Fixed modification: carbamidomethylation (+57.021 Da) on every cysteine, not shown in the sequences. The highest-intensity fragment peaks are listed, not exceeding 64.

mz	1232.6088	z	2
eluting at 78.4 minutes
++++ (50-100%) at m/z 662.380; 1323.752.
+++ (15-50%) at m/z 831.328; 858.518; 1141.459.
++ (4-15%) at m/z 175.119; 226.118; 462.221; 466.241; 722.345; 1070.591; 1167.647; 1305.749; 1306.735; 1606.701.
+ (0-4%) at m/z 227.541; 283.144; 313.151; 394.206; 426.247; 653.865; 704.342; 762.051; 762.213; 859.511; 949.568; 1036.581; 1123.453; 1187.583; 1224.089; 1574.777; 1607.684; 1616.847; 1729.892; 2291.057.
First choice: YFPQSVCSGDPRPDSVVLWVR, probability 0.90
Calculated monoisotopic mass: 2463.2005 Da | Mass error: +1.0 ppm | Explained intensity: 81% | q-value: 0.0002 | Neutral mass: 2463.203 Da | Residues the ladder does not order: Y1-V6, C7-D10, P11-R12, P13-D14, S15-V20
Ions assigned: 175.119 -> y1; 226.118 -> internal-PQ; 283.144 -> a2; 313.151 -> internal-PQS; 466.241 -> internal-DPRP; 653.865 -> y11-NH3++; 662.380 -> y11++; 704.342 -> b6-H2O; 722.345 -> b6; 858.518 -> y7; 1070.591 -> y9; 1123.453 -> b10-H2O; 1141.459 -> b10; 1224.089 -> p-NH3++; 1305.749 -> y11-H2O; 1306.735 -> y11-NH3; 1323.752 -> y11; 1606.701 -> b14

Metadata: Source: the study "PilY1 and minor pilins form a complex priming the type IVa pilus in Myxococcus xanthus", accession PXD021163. Organism of origin: Myxococcus xanthus DK 1622. Proteins were cut into peptides with trypsin. Instrument of acquisition: Q Exactive.